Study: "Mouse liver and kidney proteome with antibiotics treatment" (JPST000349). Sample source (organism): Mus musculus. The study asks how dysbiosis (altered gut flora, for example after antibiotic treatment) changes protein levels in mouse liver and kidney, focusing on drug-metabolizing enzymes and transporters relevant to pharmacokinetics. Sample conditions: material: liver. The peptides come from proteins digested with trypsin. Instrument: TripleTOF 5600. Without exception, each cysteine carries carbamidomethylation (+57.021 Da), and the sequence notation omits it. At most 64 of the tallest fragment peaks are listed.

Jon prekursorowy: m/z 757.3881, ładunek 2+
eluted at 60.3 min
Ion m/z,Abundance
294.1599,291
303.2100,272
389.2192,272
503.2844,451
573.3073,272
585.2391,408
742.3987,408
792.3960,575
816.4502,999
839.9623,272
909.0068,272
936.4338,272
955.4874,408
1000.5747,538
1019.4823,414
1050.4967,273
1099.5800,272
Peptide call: [Gln->pyro-Glu]-QAEAMALLAEAERK
Match confidence: 90%
Alternative assignments: n/a
PTMs: cyclisation to pyroglutamate on the N-terminus; Molecular formula: C64H108N18O22S; Mass error: +0.7 ppm; Intensity explained: 40%; Backbone bonds with an ion: 5 of 13; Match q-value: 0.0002; Source protein: Alpha-soluble NSF attachment protein (Napa, Q9DB05); Protein positions: 7-20; Organism: Mus musculus; Precursor neutral mass: 1512.762 Da; Order taken from the database: Q1-M5, L8-E10, A11-E12, R13-K14
Fragment matches: 303.2100 = y2; 503.2844 = y4; 585.2391 = b6; 816.4502 = y7; 1000.5747 = y9